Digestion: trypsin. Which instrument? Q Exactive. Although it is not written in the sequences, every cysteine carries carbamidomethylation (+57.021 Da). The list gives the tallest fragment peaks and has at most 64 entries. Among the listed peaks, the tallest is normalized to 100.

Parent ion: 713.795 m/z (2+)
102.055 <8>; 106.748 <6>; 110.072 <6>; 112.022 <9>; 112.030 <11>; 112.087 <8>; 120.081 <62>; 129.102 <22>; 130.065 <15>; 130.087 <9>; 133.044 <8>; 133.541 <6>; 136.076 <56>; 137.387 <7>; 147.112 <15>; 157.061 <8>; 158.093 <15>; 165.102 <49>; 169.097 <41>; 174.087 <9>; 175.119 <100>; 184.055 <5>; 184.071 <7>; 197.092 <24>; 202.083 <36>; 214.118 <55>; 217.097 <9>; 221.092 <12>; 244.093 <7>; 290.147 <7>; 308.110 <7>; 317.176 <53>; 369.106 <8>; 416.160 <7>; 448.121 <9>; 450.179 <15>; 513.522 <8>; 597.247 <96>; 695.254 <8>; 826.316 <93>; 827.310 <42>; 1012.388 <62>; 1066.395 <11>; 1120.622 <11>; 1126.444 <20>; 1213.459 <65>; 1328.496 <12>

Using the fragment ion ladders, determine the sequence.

The precursor is at m/z 713.795, its charge is 2+, and its neutral mass is 1425.575 Da.

y ions, from the C-terminus, starting at water plus a proton (19.018):
y1 175.119: +156.101 = R
y2 290.147: +115.028 = D
y3 450.179: +160.032 = C(+57.02)
y4 597.247: +147.068 = F
y6 826.316: +229.069 = a gap (could be D + N, in either order)
y7 1012.388: +186.072 = W
y8 1126.444: +114.056 = N
y9 1213.459: +87.015 = S
Remainder from the last y ion to MH+: 213.12 = a gap (could be G + R, or N + V, in either order)

These steps get as far as {213.12}SNW{229.069}FCDR, leaving the gaps open.

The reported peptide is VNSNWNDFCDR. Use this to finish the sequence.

213.12 Da is VN, whose residues add up to 213.111.
229.069 Da is ND, whose residues add up to 229.070.
Total: 1425.573 Da calculated, 1425.575 Da from the precursor.

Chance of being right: 99%
Fragment annotation: imm. R-NH3 = 112.087, imm. F = 120.081, imm. C(cam) = 133.044, y1-NH3 = 158.093, internal NS-CO = 174.087, y1 = 175.119, internal NS-H2O = 184.071, b2-NH3 = 197.092, internal NS = 202.083, b2 = 214.118, y2 = 290.147, internal FC = 308.110, internal WND = 416.160, y3 = 450.179, y4 = 597.247, y5-NH3 = 695.254, y6 = 826.316, y7 = 1012.388, y8 = 1126.444, y9 = 1213.459